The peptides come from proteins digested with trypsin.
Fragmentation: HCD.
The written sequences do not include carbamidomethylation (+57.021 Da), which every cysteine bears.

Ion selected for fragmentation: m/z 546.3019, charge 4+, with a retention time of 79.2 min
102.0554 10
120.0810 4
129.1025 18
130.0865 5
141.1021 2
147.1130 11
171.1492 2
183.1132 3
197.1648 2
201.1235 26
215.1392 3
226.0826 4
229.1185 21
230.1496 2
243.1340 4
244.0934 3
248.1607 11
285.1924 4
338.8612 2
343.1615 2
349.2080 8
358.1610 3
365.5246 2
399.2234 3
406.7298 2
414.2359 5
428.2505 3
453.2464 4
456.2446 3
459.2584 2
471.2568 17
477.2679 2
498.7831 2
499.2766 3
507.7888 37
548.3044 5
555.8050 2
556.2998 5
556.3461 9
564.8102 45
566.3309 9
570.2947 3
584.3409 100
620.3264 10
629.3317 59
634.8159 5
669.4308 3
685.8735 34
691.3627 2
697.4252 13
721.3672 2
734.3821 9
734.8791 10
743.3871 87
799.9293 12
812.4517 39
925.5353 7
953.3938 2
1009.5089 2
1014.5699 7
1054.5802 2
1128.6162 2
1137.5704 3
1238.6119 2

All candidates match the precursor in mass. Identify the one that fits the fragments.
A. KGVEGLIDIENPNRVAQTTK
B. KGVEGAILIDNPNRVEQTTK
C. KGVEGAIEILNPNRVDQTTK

A (KGVEGLIDIENPNRVAQTTK). How many b and y ions match? 24 for A, 9 for B and 8 for C.

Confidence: 99%
Fragment ions:
m/z 147.1130: y1 +K
m/z 248.1607: y2 +T
m/z 349.2080: y3 +T
m/z 477.2679: y4 +Q
m/z 548.3044: y5 +A
m/z 459.2584: y8++ +NRV
m/z 1014.5699: y9 +P
m/z 507.7888: y9++
m/z 338.8612: y9+++
m/z 1128.6162: y10 +N
m/z 564.8102: y10++
m/z 629.3317: y11++ +E
m/z 685.8735: y12++ +I
m/z 743.3871: y13++ +D
m/z 799.9293: y14++ +I
m/z 285.1924: b3 +KGV
m/z 414.2359: b4 +E
m/z 471.2568: b5 +G
m/z 584.3409: b6 +L
m/z 697.4252: b7 +I
m/z 812.4517: b8 +D
m/z 406.7298: b8++
m/z 925.5353: b9 +I
m/z 1054.5802: b10 +E
m/z 129.1025: y1-H2O
m/z 130.0865: y1-NH3
m/z 230.1496: y2-H2O
m/z 498.7831: y9-H2O++
m/z 499.2766: y9-NH3++
m/z 555.8050: y10-H2O++
m/z 556.2998: y10-NH3++
m/z 620.3264: y11-H2O++
m/z 734.3821: y13-H2O++
m/z 734.8791: y13-NH3++
m/z 453.2464: b5-H2O
m/z 566.3309: b6-H2O
m/z 556.3461: a6
m/z 669.4308: a7
m/z 201.1235: VE-CO internal
m/z 215.1392: IE-CO internal
m/z 226.0826: EN-H2O internal
m/z 229.1185: VE internal
m/z 243.1340: IE internal
m/z 244.0934: EN internal
m/z 343.1615: GVEG internal
m/z 358.1610: DIE internal
m/z 399.2234: VEGL internal
m/z 102.0554: Imm-E